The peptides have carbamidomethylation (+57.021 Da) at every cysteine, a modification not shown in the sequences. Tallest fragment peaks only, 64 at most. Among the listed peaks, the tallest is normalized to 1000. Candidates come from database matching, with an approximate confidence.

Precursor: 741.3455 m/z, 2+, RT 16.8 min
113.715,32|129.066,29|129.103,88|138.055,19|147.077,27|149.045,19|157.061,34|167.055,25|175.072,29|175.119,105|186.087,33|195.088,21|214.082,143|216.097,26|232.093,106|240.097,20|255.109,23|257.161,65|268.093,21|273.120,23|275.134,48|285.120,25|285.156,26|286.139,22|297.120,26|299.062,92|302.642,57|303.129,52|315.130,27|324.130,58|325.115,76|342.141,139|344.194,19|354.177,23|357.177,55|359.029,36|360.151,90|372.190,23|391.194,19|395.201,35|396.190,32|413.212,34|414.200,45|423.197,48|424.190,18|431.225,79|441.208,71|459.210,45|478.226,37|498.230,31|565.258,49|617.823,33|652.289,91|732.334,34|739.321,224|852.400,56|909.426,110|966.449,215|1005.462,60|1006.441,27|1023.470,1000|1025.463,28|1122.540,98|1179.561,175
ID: SSGAGVGGGLSSSSSER
Confidence: 99%
PTMs: none
Calculated mass: 1480.6754 Da
Precursor mass error: +0.7 ppm
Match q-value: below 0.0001
Protein match: Dynein light intermediate chain (EmuJ_000071800, A0A087VXH1)
Species: Echinococcus multilocularis
Precursor neutral mass: 1480.676 Da
Order not shown by the fragments: S15-E16
Labelled peaks: internal-GA (129.066), a2 (147.077), b2-H2O (157.061), b2 (175.072), y1 (175.119), internal-GAG (186.087), b3-H2O (214.082), internal-SGA (216.097), b3 (232.093), internal-SGAG (273.120), a4 (275.134), b4-H2O (285.120), internal-GAGV (285.156), b4 (303.129), b5-H2O (342.141), b5 (360.151), y3 (391.194), b6-H2O (441.208), y4 (478.226), b7-H2O (498.230), y5 (565.258), y6 (652.289), precursor-H2O++ (732.334), y7 (739.321), y8 (852.400), y9 (909.426), y10 (966.449), y11-H2O (1005.462), y11-NH3 (1006.441), y11 (1023.470), y12 (1122.540), y13 (1179.561)

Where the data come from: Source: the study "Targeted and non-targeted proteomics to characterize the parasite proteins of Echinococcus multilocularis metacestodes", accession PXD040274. The sample under study is from Echinococcus multilocularis. Sample conditions: material: metacestode vesicle tissue; method: nanoLC C18, Q Exactive, data-dependent label-free. The digesting enzyme was trypsin. Ions fragmented via HCD.